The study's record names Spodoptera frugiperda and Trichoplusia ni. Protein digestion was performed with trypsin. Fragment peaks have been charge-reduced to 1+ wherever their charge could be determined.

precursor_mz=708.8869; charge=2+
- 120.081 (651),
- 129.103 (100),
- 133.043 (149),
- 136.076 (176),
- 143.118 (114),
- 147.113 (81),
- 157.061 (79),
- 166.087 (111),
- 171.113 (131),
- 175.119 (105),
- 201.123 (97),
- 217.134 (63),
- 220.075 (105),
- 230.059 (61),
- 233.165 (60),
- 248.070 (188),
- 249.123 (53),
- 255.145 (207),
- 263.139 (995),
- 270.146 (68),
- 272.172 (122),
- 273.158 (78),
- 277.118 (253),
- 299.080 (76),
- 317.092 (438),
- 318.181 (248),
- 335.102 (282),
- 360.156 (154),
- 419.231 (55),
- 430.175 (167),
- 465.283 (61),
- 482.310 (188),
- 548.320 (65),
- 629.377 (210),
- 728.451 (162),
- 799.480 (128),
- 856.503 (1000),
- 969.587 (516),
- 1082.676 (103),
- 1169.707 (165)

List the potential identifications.
C(+57.02)SSLLGAVFPLPR
Assignment confidence: firm

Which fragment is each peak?
120.081 [imm F]; 133.043 [a1]; 143.118 [int. LG-CO]; 171.113 [int. LG]; 175.119 [y1]; 201.123 [int. SL]; 220.075 [a2]; 230.059 [b2-H2O]; 248.070 [b2]; 255.145 [y2-NH3]; 272.172 [y2]; 317.092 [b3-H2O]; 318.181 [int. AVF]; 335.102 [b3]; 430.175 [b4-H2O]; 465.283 [y4-NH3]; 482.310 [y4]; 629.377 [y5]; 728.451 [y6]; 799.480 [y7]; 856.503 [y8]; 969.587 [y9]; 1082.676 [y10]; 1169.707 [y11]

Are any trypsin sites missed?
Zero.

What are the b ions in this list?
b2 and b3.